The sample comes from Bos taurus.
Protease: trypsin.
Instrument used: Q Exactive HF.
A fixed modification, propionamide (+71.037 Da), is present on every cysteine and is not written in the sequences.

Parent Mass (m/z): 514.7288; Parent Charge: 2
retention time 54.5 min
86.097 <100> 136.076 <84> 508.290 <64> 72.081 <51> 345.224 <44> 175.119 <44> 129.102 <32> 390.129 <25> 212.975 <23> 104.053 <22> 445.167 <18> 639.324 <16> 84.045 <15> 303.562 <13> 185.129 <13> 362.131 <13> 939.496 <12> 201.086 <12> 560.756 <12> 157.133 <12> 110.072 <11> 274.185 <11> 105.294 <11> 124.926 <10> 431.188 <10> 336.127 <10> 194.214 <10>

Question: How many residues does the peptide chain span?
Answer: 8 residues long.

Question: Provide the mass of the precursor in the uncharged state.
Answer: 1027.443 Da, the result of (m/z minus 1.00728) times 2.

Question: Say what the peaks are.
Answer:
* 175.12 = y1
* 274.19 = y2
* 345.22 = y3
* 508.29 = y4
* 639.32 = y5
* 390.13 = b3
* 84.05 = a1
* 362.13 = a3
* 72.08 = imm(V)
* 104.05 = imm(M)
* 136.08 = imm(Y)

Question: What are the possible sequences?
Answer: (pyro)-QDYMYAVR
Match confidence: 0.99

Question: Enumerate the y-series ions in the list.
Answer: y1, y2, y3, y4 and y5.

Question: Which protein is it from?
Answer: NADH dehydrogenase [ubiquinone] 1 subunit C2 (NDUFC2, Q02827), residues 79 to 86.

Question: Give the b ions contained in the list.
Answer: b3.